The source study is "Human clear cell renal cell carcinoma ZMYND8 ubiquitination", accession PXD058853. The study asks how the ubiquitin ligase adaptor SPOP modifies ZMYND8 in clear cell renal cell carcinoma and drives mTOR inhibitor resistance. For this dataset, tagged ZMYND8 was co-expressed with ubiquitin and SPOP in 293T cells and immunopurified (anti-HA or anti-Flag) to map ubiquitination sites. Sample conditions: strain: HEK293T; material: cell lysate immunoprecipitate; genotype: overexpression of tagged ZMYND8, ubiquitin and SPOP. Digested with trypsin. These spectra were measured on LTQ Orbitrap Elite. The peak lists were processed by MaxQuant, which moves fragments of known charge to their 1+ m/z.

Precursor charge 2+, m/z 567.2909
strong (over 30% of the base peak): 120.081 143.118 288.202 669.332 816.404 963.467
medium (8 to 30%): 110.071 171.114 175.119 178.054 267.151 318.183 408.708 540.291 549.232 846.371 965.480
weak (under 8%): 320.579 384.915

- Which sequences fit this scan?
  GLFFEHDLR
Assignment confidence: high

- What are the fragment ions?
  175.119 is y1; 288.202 is y2; 540.291 is y4; 669.332 is y5; 816.404 is y6; 408.708 is y6 2+; 963.467 is y7; 171.114 is b2; 318.183 is b3; 846.371 is b7; 143.118 is a2; 110.071 is imm. H; 120.081 is imm. F

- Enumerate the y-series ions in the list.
  y1, y2, y4, y5, y6 and y7.

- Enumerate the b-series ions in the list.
  b2, b3 and b7.

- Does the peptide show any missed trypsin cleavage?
  The peptide contains none.